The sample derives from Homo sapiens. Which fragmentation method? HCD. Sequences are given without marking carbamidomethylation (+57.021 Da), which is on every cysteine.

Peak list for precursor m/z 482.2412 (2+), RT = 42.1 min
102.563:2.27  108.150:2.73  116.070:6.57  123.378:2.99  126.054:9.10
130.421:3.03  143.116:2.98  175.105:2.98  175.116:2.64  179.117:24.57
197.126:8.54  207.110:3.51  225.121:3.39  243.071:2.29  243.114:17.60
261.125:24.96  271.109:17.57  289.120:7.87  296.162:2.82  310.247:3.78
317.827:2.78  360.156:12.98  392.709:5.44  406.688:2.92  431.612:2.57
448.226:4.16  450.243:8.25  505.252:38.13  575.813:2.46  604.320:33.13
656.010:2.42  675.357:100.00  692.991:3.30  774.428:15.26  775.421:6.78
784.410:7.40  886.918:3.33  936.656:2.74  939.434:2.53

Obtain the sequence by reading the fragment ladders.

With m/z 482.2412 and charge 2+, the precursor has a neutral mass of 962.468 Da.

Starting from water plus a proton (19.018), the y series reads from the C-terminus:
y1 175.116: +156.098 = R
y3 448.226: +273.110 = a mass that would fit C(+57.02) + L/I, or S + W
y4 505.252: +57.026 = G
y5 604.320: +99.068 = V
y6 675.357: +71.037 = A
y7 774.428: +99.071 = V
Mass difference, last y ion to MH+: 189.05 = M(+15.99) with the terminal +42.01

b series (read from the N-terminus; start 1.007, a proton):
b2 289.120: +288.113 = a mass that would fit C(+57.02) + K
b3 360.156: +71.036 = A

Combined: [+42.0106]-M[+15.9949]VAVG(273.110 Da)R. These steps give only the mass of each gap.

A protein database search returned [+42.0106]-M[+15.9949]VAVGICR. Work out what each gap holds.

The gap of 273.110 is IC[+57.0215], calculated 273.115.
Calculated mass 962.468 Da; observed 962.468 Da.

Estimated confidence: 0.99
Ions assigned: y1 at 175.116; b2-CH4SO at 225.121; a2 at 261.125; b2-H2O at 271.109; b2 at 289.120; b3 at 360.156; y3 at 448.226; y4 at 505.252; y5 at 604.320; y6 at 675.357; y7 at 774.428